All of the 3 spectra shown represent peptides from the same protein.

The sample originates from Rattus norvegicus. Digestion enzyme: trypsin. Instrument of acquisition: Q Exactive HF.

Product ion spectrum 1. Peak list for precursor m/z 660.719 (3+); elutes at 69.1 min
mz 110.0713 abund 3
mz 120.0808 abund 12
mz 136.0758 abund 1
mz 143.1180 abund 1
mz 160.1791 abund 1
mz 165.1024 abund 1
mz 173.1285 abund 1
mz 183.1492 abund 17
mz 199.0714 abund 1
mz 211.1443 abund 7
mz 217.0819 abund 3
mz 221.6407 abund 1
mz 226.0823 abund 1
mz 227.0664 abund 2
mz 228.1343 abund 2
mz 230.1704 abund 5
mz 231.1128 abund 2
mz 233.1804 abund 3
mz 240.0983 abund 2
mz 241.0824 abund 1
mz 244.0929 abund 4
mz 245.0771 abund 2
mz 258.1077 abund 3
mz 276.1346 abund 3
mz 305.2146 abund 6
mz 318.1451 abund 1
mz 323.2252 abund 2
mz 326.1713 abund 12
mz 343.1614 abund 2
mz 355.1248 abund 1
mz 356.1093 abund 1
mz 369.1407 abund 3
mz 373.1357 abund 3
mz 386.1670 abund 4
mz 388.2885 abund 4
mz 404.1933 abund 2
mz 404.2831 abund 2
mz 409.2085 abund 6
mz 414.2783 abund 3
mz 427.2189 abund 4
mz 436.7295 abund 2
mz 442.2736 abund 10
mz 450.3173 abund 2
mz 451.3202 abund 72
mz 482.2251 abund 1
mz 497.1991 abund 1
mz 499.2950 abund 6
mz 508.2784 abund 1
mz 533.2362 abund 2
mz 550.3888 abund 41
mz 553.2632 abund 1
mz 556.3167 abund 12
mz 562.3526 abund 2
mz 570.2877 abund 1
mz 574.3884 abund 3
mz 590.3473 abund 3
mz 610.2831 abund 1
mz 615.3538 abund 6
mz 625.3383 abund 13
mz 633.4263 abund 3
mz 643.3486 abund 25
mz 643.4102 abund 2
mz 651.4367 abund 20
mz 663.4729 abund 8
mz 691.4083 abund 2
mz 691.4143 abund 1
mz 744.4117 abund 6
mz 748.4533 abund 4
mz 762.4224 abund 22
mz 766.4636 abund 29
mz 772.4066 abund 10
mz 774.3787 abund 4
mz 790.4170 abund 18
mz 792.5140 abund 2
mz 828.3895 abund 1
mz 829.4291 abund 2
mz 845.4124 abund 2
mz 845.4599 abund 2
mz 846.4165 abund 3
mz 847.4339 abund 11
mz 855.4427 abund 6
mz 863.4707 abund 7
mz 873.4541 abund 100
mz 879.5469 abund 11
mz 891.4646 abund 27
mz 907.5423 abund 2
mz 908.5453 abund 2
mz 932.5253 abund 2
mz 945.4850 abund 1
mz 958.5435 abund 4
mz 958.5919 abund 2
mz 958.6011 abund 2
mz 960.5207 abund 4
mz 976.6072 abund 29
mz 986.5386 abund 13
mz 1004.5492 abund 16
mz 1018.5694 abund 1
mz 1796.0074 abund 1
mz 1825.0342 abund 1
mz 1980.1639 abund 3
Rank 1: [TMTpro]-HGGSFTLPLDTVK[TMTpro] 0.99
Fragment matches: 451.32 is y1 | 550.39 is y2 | 651.44 is y3 | 766.46 is y4 | 879.55 is y5 | 976.61 is y6 | 442.27 is b1 | 221.64 is b1++ | 499.30 is b2 | 556.32 is b3 | 643.35 is b4 | 790.42 is b5 | 891.46 is b6 | 1004.55 is b7 | 633.43 is y3-H2O | 748.45 is y4-H2O | 958.59 is y6-H2O | 625.34 is b4-H2O | 772.41 is b5-H2O | 873.45 is b6-H2O | 986.54 is b7-H2O | 414.28 is a1 | 615.35 is a4 | 762.42 is a5 | 863.47 is a6 | 183.15 is internal LP-CO | 199.07 is internal DT-H2O | 211.14 is internal LP | 217.08 is internal DT | 326.17 is internal PLD | 427.22 is internal PLDT | 110.07 is imm(H) | 120.08 is imm(F) | 305.21 is whole tag

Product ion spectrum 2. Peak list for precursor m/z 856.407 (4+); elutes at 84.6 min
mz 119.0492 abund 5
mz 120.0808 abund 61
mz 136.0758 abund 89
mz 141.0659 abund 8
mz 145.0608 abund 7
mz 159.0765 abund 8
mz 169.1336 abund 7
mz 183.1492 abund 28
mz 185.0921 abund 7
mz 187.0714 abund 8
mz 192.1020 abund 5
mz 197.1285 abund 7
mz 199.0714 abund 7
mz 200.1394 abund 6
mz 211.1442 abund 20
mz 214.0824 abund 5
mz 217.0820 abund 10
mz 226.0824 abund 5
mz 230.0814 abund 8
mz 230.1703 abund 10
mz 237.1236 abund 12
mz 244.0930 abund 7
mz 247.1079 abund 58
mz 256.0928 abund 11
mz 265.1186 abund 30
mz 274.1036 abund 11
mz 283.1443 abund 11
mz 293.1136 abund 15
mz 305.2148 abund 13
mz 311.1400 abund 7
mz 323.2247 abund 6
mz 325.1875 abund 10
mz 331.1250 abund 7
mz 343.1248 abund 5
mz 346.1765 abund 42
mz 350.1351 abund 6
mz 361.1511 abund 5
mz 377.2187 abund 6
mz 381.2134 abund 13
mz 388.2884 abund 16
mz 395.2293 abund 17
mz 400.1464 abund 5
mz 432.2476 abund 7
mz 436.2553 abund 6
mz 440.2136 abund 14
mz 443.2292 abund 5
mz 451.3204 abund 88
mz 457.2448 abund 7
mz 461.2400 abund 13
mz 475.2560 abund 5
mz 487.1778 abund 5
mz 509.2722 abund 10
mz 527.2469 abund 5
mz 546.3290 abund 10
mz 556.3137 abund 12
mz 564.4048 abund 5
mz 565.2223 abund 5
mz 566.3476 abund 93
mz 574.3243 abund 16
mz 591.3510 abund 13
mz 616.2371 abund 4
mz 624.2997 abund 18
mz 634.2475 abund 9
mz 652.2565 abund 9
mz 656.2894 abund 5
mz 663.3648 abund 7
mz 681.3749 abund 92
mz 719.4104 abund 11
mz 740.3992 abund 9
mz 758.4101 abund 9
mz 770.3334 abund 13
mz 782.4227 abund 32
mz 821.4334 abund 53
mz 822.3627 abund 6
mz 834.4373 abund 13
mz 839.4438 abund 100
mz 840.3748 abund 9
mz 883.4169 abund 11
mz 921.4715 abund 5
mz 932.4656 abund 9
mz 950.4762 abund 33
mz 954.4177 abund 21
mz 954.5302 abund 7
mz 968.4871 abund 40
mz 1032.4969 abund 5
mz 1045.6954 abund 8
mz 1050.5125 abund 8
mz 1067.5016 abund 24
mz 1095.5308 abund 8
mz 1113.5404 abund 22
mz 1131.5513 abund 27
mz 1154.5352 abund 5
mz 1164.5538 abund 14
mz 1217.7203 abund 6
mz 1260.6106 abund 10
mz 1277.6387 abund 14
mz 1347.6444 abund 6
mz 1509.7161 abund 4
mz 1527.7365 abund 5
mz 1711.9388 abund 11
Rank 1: YTVPLPSPVQDSENLSGESGSFYEGTDDK[TMTpro] 0.99
Fragment matches: 451.32 is y1 | 566.35 is y2 | 681.37 is y3 | 782.42 is y4 | 839.44 is y5 | 968.49 is y6 | 1131.55 is y7 | 1509.72 is y11 | 265.12 is b2 | 461.24 is b4 | 574.32 is b5 | 758.41 is b7 | 954.53 is b9 | 1527.74 is b14 | 663.36 is y3-H2O | 821.43 is y5-H2O | 950.48 is y6-H2O | 1113.54 is y7-H2O | 1260.61 is y8-H2O | 1347.64 is y9-H2O | 247.11 is b2-H2O | 346.18 is b3-H2O | 443.23 is b4-H2O | 556.31 is b5-H2O | 740.40 is b7-H2O | 237.12 is a2 | 546.33 is a5 | 141.07 is internal GT-H2O | 145.06 is internal SG | 159.08 is internal GT | 169.13 is internal VP-CO | 183.15 is internal PL-CO | 185.09 is internal PS | 187.07 is internal GE | 197.13 is internal VP | 199.07 is internal SE-H2O | 211.14 is internal PL | 217.08 is internal SE | 244.09 is internal QD | 256.09 is internal SGE-H2O | 274.10 is internal SGE | 283.14 is internal FY-CO | 293.11 is internal YE | 311.14 is internal FY | 325.19 is internal PVQ | 331.13 is internal QDS | 350.14 is internal YEG | 381.21 is internal PSPV | 395.23 is internal PLPS | 440.21 is internal PVQD | 509.27 is internal PSPVQ | 527.25 is internal PVQDS | 591.35 is internal PLPSPV | 624.30 is internal PSPVQD | 656.29 is internal PVQDSE | 120.08 is imm(F) | 136.08 is imm(Y) | 305.21 is whole tag

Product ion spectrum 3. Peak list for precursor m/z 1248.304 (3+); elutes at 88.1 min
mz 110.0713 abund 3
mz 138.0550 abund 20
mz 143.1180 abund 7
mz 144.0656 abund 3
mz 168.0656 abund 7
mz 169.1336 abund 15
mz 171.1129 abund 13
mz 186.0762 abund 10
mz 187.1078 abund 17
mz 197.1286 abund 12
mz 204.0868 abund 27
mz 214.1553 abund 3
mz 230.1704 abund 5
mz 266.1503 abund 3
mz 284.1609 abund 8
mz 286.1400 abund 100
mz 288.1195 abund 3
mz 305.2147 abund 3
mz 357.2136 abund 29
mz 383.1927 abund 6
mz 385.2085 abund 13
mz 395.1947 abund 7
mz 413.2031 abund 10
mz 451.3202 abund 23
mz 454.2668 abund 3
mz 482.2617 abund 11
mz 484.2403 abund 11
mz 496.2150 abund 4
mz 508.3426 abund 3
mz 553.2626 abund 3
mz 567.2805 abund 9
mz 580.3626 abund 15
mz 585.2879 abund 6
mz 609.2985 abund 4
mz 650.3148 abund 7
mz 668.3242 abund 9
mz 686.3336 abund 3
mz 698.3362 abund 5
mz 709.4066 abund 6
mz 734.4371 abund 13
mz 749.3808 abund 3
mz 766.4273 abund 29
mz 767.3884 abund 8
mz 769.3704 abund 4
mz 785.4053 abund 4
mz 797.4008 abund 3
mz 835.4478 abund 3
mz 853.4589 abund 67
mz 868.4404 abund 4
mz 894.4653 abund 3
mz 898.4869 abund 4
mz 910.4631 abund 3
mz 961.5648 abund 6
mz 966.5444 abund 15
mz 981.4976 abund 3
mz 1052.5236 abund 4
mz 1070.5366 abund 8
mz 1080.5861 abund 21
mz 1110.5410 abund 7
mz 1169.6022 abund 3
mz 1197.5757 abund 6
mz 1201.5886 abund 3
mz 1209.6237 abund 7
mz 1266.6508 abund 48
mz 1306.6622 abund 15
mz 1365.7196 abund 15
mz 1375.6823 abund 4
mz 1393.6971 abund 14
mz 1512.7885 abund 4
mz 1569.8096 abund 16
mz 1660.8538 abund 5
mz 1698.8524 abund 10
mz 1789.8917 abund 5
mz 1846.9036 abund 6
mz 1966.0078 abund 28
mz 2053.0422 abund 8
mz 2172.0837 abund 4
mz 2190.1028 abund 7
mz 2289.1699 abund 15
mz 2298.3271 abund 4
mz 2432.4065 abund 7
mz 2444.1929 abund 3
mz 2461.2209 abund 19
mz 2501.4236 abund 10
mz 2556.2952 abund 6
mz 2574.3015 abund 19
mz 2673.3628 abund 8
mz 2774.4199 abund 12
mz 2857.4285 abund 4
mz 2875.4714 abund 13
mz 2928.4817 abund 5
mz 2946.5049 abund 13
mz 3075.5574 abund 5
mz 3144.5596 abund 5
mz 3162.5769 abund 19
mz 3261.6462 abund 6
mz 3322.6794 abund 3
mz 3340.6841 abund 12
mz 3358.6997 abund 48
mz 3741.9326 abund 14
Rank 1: VADVPVSEATTVLGDVHSPAVEGFVGENISGEEK[TMTpro] 0.99
Fragment matches: 451.32 is y1 | 580.36 is y2 | 709.41 is y3 | 766.43 is y4 | 853.46 is y5 | 966.54 is y6 | 1080.59 is y7 | 1209.62 is y8 | 1266.65 is y9 | 1365.72 is y10 | 1512.79 is y11 | 1569.81 is y12 | 785.41 is y12++ | 1698.85 is y13 | 1966.01 is y16 | 2053.04 is y17 | 2190.10 is y18 | 2289.17 is y19 | 2461.22 is y21 | 2574.30 is y22 | 2673.36 is y23 | 2774.42 is y24 | 2875.47 is y25 | 2946.50 is y26 | 3075.56 is y27 | 3162.58 is y28 | 3261.65 is y29 | 3358.70 is y30 | 171.11 is b2 | 286.14 is b3 | 385.21 is b4 | 482.26 is b5 | 797.40 is b8 | 868.44 is b9 | 1070.54 is b11 | 1169.60 is b12 | 835.45 is y5-H2O | 2172.08 is y18-H2O | 2444.19 is y21-NH3 | 2556.30 is y22-H2O | 2928.48 is y26-H2O | 3144.56 is y28-H2O | 3340.68 is y30-H2O | 1052.52 is b11-H2O | 143.12 is a2 | 357.21 is a4 | 454.27 is a5 | 169.13 is internal VP-CO | 187.11 is internal VS | 197.13 is internal VP | 266.15 is internal PVS-H2O | 284.16 is internal PVS | 288.12 is internal SEA | 383.19 is internal ADVP | 413.20 is internal PVSE | 484.24 is internal PVSEA | 585.29 is internal PVSEAT | 110.07 is imm(H) | 305.21 is whole tag

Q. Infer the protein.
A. Microtubule-associated protein 2 (Map2, P15146).